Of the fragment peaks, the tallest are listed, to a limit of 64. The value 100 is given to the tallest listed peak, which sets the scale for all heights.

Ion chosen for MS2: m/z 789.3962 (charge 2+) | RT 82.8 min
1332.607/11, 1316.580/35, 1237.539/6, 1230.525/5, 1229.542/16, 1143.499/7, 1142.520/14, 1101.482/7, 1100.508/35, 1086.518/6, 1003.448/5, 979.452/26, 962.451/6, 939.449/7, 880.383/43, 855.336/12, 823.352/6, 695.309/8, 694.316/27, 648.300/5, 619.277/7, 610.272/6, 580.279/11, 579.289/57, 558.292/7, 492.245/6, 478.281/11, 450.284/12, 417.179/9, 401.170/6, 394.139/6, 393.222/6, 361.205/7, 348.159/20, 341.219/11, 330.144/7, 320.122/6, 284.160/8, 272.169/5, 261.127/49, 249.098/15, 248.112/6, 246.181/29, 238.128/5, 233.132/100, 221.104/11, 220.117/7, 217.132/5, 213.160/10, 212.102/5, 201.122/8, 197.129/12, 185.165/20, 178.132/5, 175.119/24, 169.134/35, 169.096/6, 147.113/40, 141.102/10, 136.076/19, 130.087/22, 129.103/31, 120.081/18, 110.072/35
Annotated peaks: 110.072 Imm-H, 120.081 Imm-F, 129.103 y1-H2O, 130.087 y1-NH3, 136.076 Imm-Y, 147.113 y1, 185.165 a2, 213.160 b2, 246.181 y2, 341.219 b3, 361.205 y3, 450.284 a4, 478.281 b4, 492.245 y4, 558.292 b5-NH3, 610.272 y10-H2O++, 619.277 y10++, 1003.448 y8, 1086.518 b9, 1100.508 y9, 1332.607 b11
Leading candidate: LVQHPNSYFMDVK (secure)
Modifications: none
Molecular formula: C72H108N18O20S
Matched intensity: 34%
Cleavages seen: 8 of 12
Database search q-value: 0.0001
Protein's organism: Caenorhabditis elegans
Observed mass: 1576.778 Da

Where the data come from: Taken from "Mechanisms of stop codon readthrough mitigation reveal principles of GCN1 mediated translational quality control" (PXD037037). The study's record names Caenorhabditis elegans and Homo sapiens. The digesting enzyme was trypsin. Instrument: Q Exactive HF, HCD.